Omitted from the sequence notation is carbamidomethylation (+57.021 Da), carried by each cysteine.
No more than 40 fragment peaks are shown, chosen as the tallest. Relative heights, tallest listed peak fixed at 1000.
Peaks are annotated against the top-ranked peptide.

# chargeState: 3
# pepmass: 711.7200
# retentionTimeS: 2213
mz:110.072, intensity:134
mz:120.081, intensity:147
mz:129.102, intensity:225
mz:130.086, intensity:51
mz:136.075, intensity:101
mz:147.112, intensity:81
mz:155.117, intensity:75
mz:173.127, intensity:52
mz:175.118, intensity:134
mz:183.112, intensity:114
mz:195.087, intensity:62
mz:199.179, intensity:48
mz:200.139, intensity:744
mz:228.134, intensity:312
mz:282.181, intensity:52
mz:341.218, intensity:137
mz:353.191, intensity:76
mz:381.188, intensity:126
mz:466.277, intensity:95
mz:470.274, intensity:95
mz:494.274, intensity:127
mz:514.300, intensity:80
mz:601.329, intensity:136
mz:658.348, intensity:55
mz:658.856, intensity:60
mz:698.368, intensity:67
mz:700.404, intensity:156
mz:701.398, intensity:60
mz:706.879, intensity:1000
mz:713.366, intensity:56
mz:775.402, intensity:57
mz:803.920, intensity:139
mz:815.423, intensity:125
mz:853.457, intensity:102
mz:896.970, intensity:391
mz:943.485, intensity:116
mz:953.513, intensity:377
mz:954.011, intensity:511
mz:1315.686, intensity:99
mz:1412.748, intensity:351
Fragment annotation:
110.072	imm(H)
120.081	imm(F)
175.118	y1
195.087	int(GH)
200.139	a2
228.134	b2
341.218	b3
381.188	int(SVGH)
470.274	int(PPFK)
514.300	y4
601.329	y5
658.348	y11++
658.856	y11++ iso1
698.368	y12-NH3++
700.404	y6
706.879	y12++
775.402	y13++
803.920	y14++
815.423	y7
853.457	y15++
896.970	y16++
943.485	y8
953.513	y17++
954.011	y17++ iso1
1315.686	y11
1412.748	y12
Suggested sequence: NLLSVGHPPFKQDVSPIER
Confidence: very high
Modifications: none; Formula: C96H153N27O28; Bond coverage: 13 of 18; Measured neutral mass: 2132.138 Da; Residues whose order the peaks leave open: N1-L2, P9-K11, P16-E18

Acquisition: The fragments were produced by HCD. Material: synthetic peptides.